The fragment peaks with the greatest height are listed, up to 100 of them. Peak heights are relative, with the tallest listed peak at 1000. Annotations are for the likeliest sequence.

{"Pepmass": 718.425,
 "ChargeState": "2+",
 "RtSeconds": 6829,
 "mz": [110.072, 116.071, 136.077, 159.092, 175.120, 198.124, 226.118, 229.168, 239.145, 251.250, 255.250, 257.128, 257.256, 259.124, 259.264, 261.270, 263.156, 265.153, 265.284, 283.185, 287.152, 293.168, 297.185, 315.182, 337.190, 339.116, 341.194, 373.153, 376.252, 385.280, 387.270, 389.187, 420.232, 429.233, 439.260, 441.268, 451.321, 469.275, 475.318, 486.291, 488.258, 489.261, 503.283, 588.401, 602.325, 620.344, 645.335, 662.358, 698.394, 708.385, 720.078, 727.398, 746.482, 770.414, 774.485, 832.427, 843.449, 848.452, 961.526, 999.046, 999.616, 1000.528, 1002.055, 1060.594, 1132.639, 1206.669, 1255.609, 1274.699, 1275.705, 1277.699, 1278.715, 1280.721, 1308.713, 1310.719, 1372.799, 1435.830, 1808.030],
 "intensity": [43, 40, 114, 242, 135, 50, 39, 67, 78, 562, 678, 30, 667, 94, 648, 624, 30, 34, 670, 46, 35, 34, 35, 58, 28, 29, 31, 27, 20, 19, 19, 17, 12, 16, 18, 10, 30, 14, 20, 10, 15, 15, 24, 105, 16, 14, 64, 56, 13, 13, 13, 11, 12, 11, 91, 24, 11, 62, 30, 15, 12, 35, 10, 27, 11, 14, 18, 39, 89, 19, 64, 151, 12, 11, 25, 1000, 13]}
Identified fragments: 175.120 y1 +R | 662.358 y5 | 848.452 y6 +W | 961.526 y7 +I | 1060.594 y8 +V | 376.252 b1 +(tmtpro)-A | 475.318 b2 +V | 588.401 b3 +I | 774.485 b4 +W | 420.232 y3-NH3 | 645.335 y5-NH3 | 1435.830 precursor | 136.077 immonium Y | 159.092 immonium W
ID: (tmtpro)-AVIWPQYVR, high
Modifications: a TMTpro tag on the N-terminus; Elemental formula: C63[13C]7H107N15[15N]2O15; Share of listed intensity explained: 26%; Bonds covered: 5 of 8; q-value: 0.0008; Taxon: Cricetulus griseus; Observed mass: 1434.835 Da; Order taken from the database: P5-V8

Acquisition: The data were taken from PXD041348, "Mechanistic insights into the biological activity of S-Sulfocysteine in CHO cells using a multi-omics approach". Taxonomy: Cricetulus griseus. Recorded for this sample: run type: fraction series; strain: CHO-K1 GS; material: cells; extract: tryptic peptides, high pH reversed-phase fraction; fraction: fraction 4. The peptides come from proteins digested with trypsin. Measured on timsTOF Pro.